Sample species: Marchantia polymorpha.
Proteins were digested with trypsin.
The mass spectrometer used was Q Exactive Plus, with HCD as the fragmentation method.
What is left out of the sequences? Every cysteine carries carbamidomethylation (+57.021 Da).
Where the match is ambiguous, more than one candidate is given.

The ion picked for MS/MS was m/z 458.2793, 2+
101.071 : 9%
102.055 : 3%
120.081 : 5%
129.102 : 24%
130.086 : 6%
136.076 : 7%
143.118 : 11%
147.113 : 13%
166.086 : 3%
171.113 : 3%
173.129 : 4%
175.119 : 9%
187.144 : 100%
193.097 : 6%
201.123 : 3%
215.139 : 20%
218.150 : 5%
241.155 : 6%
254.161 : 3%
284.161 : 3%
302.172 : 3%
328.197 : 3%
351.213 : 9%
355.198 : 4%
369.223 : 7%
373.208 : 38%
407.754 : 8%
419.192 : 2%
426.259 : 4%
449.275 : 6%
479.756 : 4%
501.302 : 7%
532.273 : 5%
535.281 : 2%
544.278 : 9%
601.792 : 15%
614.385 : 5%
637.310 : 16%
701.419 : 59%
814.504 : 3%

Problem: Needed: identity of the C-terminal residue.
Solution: Lysine, symbol K.

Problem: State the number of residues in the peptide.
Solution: 8 residues long.

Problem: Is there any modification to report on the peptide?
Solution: None to report.

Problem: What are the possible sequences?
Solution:
1. TLSLKPEK | 99%

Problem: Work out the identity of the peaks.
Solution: 187.144 [a2]; 701.419 [y6]; 373.208 [y3]; 129.102 [y1-H2O]; 215.139 [b2]; 147.113 [y1]; 351.213 [y6^2]; 407.754 [y7^2]; 501.302 [y4]; 130.086 [y1-NH3]; 449.275 [prec-H2O^2]; 614.385 [y5]; 355.198 [y3-H2O]; 173.129 [int LS-CO]; 302.172 [b3]; 102.055 [imm. E]; 284.161 [b3-H2O]; 201.123 [int LS]; 814.504 [y7]

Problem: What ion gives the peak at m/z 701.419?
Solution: The identity of the m/z 701.419 peak is y6: the last 6 residues (SLKPEK), charge 1+.

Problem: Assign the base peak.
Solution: Peak m/z 187.144 -> a2: the first 2 residues (TL), charge 1+, minus CO.